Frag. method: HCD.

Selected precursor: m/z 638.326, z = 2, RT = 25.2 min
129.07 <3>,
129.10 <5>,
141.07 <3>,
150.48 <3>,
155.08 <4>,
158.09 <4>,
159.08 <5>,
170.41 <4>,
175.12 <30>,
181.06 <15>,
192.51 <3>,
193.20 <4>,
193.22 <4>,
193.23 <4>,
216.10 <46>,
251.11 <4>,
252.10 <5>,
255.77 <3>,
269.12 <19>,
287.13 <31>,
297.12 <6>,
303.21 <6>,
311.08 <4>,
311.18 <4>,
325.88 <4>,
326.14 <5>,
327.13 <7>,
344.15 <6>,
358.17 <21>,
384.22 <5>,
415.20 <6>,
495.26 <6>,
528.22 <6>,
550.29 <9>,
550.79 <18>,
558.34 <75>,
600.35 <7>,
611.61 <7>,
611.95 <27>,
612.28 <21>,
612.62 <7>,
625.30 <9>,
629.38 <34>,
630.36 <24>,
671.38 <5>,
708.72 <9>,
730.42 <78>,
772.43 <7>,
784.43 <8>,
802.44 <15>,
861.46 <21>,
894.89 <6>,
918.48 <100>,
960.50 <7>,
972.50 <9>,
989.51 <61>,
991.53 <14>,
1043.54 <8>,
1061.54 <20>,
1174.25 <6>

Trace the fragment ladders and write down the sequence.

Precursor (2+) at m/z 638.326: neutral mass 1274.637 Da.

y ions in order from the C-terminus, measured from water plus a proton (19.018):
y1 175.12: +156.10 = R
y2 303.21: +128.09 = K
y? 558.34: +255.13 = an unread stretch
y? 629.38: +71.04 = A
y? 730.42: +101.04 = T
y? 861.46: +131.04 = M
y? 918.48: +57.02 = G
y? 989.51: +71.03 = A
Last y -> MH+ (whole peptide): 286.13 = an unread stretch

b-ion series, N-terminus onward, starting at 1.007 (a proton):
b2 159.08: +158.07 = a gap that fits A + S, or G + T (order open)
b3 287.13: +128.05 = Q
b4 358.17: +71.04 = A
b5 415.20: +57.03 = G

Together the steps give [158.07 Da]QAGMTA[255.13 Da]KR, with each open stretch written as its mass.

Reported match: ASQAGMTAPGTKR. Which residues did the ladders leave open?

The gap of 158.07 is AS, calculated 158.069.
The gap of 255.13 is PGT, calculated 255.122.
Calculated mass 1274.640 Da; observed 1274.637 Da.

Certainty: 99%
Ion assignments: 175.12 [y1], 303.21 [y2], 558.34 [y5], 629.38 [y6], 730.42 [y7], 861.46 [y8], 918.48 [y9], 989.51 [y10], 495.26 [y10++], 159.08 [b2], 287.13 [b3], 358.17 [b4], 415.20 [b5], 158.09 [y1-NH3], 972.50 [y10-NH3], 550.29 [y11-H2O++], 141.07 [b2-H2O], 269.12 [b3-H2O], 528.22 [b6-H2O], 129.07 [int AG], 155.08 [int PG], 216.10 [int SQ], 344.15 [int SQAG], 384.22 [int PGTK]